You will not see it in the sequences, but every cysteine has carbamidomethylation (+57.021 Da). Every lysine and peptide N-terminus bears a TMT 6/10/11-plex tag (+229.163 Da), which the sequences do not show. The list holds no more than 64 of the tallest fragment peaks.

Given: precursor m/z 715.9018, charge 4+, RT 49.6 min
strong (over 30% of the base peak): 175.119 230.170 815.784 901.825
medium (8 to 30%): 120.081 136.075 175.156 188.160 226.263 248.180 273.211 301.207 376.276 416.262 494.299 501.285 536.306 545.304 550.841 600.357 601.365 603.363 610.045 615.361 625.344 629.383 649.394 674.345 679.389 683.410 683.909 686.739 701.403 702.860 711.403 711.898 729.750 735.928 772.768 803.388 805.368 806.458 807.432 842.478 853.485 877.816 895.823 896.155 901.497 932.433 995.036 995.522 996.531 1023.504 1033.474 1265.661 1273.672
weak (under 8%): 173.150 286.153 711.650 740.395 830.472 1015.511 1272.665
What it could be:
1. AAEKELEQLKTEEEELQR, 99%
Error: -0.6 ppm; Matched intensity: 54%; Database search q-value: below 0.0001; From protein: Outer kinetochore KNL1 complex subunit KNL1 (KNL1, Q8NG31); Protein positions: 2080-2097; Organism: Homo sapiens; Measured neutral mass: 2859.578 Da
Peak labels:
y1	175.12
y3	416.26
y4	545.30
y5	674.35
y6	803.39
y7	932.43
y8	1033.47
y13+++	625.34
b1	301.21
b3	501.29
b5++	494.30
b6++	550.84
b7++	615.36
b8++	679.39
b9++	735.93
b10+++	610.05
b12+++	686.74
b13+++	729.75
b14+++	772.77
b15+++	815.78
b16+++	853.49
b17+++	896.16
y2-NH3	286.15
y11-H2O++	807.43
a1	273.21
p-H2O++++	711.40
p-NH3++++	711.65
cleaved tag	230.17
p-NH3++++ isotope	711.90

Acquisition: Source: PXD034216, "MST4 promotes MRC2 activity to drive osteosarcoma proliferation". The specimen is from Homo sapiens. Sample conditions: strain: SaOS-2; material: osteosarcoma cells; tmt mix: MST4 overexpression and empty vector control, three replicates each. Proteolysis: trypsin. The instrument in this experiment was Orbitrap Fusion; ions were fragmented by HCD.